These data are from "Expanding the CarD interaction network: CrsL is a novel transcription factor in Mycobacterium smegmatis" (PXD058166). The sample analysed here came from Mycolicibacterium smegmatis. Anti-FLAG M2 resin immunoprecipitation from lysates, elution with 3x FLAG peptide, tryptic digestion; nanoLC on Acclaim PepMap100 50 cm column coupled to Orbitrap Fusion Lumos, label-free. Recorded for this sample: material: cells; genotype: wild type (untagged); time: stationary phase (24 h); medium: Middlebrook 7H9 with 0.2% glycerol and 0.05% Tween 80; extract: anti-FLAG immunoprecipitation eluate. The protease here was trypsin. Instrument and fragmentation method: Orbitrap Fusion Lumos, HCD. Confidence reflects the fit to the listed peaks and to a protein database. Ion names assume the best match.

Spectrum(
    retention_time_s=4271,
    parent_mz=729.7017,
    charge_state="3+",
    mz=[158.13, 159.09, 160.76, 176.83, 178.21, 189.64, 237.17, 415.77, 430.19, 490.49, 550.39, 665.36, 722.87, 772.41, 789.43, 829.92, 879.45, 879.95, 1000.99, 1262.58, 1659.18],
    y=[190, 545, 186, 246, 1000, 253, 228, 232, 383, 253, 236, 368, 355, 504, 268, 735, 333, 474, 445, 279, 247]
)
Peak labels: 665.36 -> y12^2, 722.87 -> y13^2 +D, 772.41 -> y14^2 +V, 829.92 -> y15^2 +D, 879.45 -> y16^2 +V, 1000.99 -> y18^2 +GW, 430.19 -> b3 +WGW, 159.09 -> imm W, 879.95 -> y16^2+i
Peptide: WGWVDVDDVVSTLTERPGR [strong, 90%]
Modifications: none
Formula: C97H147N27O31
Monoisotopic mass: 2186.0756 Da
Matched intensity: 53%
Bonds covered: 6 of 18